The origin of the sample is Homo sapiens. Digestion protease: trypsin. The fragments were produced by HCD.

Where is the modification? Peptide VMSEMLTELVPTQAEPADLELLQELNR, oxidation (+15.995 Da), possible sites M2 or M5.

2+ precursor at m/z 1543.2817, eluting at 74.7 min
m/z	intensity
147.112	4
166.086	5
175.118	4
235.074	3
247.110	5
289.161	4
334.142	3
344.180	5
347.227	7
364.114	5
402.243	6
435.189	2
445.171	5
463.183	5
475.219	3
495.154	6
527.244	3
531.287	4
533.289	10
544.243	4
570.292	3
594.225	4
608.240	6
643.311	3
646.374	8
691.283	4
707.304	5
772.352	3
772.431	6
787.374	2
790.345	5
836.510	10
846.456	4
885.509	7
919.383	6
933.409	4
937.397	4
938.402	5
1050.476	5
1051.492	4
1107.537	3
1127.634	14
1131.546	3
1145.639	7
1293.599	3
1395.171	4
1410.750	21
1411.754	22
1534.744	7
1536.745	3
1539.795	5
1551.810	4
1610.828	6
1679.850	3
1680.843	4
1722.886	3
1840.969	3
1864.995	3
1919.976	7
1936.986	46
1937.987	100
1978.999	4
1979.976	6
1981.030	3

The modification resides on M2; written in full, VM[Oxidation]SEMLTELVPTQAEPADLELLQELNR. Ion(s) b2 at 247.110, b3 at 334.142 and b4 at 463.183: match for M2, no match for M5.

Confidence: confident, 99%
Peak assignments: 175.12 [y1], 247.11 [b2], 289.16 [y2], 334.14 [b3], 344.18 [internal LTE], 364.11 [internal M[Oxidation]SE], 402.24 [y3], 435.19 [a4], 445.17 [b4-H2O], 463.18 [b4], 475.22 [internal EMLT], 495.15 [internal M[Oxidation]SEM], 527.24 [internal PTQAE], 531.29 [y4], 594.23 [b5], 643.31 [b6-CH4SO], 707.30 [b6], 772.43 [y6], 790.35 [b7-H2O], 885.51 [y7], 919.38 [b8-H2O], 937.40 [b8], 938.40 [b8 13C], 1050.48 [b9], 1127.63 [y9], 1131.55 [b10-H2O], 1410.75 [y12], 1411.75 [y12 13C], 1534.74 [p-NH3^2], 1539.80 [y13], 1610.83 [y14], 1919.98 [y17-NH3], 1936.99 [y17], 1937.99 [y17 13C]